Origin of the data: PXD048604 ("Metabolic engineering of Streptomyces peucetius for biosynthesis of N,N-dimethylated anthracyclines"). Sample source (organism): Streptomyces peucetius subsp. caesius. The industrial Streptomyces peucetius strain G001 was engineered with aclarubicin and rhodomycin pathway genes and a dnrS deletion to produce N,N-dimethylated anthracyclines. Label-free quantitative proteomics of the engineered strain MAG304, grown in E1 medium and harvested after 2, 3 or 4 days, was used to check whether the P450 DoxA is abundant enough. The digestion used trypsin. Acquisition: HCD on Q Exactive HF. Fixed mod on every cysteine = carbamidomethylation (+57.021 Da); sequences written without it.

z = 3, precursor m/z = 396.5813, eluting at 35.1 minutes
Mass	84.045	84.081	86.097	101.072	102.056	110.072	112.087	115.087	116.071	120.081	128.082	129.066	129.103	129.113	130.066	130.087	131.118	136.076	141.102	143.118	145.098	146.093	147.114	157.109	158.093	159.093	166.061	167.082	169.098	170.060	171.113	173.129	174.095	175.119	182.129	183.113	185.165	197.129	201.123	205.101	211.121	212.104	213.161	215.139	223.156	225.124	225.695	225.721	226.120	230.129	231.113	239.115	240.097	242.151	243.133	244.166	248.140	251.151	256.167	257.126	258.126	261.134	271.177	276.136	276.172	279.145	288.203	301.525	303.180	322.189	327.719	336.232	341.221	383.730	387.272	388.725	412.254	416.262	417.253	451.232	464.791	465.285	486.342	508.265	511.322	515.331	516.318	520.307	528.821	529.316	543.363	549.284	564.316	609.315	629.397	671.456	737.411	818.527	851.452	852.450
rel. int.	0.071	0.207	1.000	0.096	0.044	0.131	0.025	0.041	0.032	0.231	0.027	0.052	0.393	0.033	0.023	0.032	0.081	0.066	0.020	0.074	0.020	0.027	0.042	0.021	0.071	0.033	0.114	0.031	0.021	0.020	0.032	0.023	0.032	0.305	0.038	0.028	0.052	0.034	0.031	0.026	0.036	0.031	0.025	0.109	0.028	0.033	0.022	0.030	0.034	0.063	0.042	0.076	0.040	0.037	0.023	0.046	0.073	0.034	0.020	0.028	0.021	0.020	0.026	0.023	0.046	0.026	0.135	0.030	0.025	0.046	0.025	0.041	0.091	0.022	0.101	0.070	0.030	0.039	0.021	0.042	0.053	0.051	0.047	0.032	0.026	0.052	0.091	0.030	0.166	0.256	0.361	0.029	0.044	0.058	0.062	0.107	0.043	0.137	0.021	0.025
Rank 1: IQQFKGVVIR
Confidence: almost certain, 99%
Mods: none
Calculated monoisotopic mass: 1186.7186 Da
Intensity explained: 52%
Cleavages seen: 8 of 9
Source protein: Large ribosomal subunit protein bL19 (rplS, A0ABY6ICF9)
Protein positions: 40-49
Neutral mass: 1186.722 Da
Residues whose order the peaks leave open: I1-Q2
Fragment ions:
86.097: L/I immonium
543.363: y5
175.119: y1
529.316: y9-NH3++
120.081: F immonium
84.081: K-NH3 immonium
818.527: y7
288.203: y2
671.456: y6
387.272: y3
101.072: Q immonium
248.140: QF-CO internal
158.093: y1-NH3
84.045: Q-NH3 immonium
185.165: VI-CO internal
465.285: y8-NH3++
486.342: y4
276.172: FK internal
336.232: y6++
242.151: b2
225.124: b2-NH3
129.113: R immonium
257.126: QQ internal
271.177: y2-NH3
327.719: y6-NH3++
213.161: VI internal
112.087: R-NH3 immonium
276.136: QF internal
157.109: y1-H2O
256.167: GVV internal